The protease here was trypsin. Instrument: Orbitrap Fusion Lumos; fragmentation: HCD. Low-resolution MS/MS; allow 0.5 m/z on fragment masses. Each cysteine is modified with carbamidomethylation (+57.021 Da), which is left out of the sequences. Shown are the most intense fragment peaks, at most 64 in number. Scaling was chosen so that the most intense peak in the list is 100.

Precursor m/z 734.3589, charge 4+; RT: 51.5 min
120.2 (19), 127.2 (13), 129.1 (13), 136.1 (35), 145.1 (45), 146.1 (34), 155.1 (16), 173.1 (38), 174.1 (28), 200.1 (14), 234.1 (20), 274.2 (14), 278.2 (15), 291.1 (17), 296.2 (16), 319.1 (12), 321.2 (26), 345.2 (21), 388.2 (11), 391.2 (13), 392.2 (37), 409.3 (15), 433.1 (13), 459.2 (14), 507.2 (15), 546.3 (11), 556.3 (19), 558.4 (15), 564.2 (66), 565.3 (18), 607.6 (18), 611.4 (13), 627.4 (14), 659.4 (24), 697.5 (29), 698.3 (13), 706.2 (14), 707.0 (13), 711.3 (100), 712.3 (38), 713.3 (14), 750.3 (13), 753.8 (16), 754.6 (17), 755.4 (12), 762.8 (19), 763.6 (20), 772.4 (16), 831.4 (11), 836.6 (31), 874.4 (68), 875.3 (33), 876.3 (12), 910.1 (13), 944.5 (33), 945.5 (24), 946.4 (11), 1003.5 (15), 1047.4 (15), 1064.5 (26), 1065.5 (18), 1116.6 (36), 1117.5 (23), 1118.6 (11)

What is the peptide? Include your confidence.
ATGDIATVHHLPPTLM[Oxidation]AQW[Trp->Kynurenin]YFGDASSK
Confidence: 0.90

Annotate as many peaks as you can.
711.3 y7 | 874.4 y8 | 564.2 y6 | 145.1 a2 | 173.1 b2 | 712.3 y7+i | 392.2 y4 | 1116.6 b11 | 136.1 imm(Y) | 875.3 y8+i | 836.6 b16(2+) | 1064.5 y9 | 321.2 y3 | 1117.5 b11+i | 345.2 b4 | 234.1 y2 | 120.2 imm(F) | 762.8 y13(2+) or b15(2+) | 565.3 y6+i | 1065.5 y9+i | 155.1 b2-H2O | 507.2 y5 | 1047.4 y9-NH3 | 1003.5 b10 | 129.1 y1-H2O | 910.1 y16(2+)

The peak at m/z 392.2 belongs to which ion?
At m/z 392.2: y4, corresponding to the last 4 residues (ASSK), charge 1+.